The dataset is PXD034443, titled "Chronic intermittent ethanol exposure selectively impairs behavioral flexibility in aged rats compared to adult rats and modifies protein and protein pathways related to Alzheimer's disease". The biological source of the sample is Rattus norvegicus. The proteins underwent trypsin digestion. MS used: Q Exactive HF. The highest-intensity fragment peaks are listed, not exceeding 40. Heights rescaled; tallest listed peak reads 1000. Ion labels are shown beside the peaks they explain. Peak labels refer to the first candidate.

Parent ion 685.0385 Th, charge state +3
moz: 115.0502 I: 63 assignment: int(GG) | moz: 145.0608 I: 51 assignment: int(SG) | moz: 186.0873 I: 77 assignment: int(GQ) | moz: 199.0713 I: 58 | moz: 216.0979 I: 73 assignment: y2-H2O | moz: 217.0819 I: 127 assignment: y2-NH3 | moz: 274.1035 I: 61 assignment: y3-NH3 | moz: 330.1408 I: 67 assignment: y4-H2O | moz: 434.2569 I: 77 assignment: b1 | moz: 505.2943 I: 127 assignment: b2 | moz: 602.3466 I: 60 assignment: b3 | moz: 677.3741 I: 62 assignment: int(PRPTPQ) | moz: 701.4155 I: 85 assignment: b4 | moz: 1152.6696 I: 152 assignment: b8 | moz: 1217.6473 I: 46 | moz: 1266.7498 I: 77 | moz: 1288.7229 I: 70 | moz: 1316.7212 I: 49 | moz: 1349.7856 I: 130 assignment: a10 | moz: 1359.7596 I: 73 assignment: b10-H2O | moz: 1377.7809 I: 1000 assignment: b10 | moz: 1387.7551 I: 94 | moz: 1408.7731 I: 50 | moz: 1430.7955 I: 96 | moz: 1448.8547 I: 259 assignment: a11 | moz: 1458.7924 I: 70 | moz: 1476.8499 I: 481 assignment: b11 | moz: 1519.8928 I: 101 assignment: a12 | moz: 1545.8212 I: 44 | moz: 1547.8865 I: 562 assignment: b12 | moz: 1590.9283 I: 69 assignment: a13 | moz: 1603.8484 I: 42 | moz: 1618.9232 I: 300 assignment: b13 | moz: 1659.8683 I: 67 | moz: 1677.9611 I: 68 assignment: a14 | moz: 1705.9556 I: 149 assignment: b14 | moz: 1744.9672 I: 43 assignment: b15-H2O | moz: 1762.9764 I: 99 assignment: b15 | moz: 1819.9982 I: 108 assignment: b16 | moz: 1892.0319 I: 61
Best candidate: (tmtpro)-EAPVPRPTPQVAASGGQS (confidence 0.99)
Modified residues: a TMTpro tag on the N-terminus
Formula: C82[13C]7H146N24[15N]2O29
Theoretical neutral mass: 2052.0925 Da
Share of listed intensity explained: 85%
Bonds covered: 12 of 17
Source protein: Serine/threonine-protein phosphatase 2A 56 kDa regulatory subunit beta isoform (Ppp2r5b, Q80W83)
Species: Rattus norvegicus
Neutral mass: 2052.094 Da
Stretches of unproven order: P5-T8, P9-Q10, Q17-S18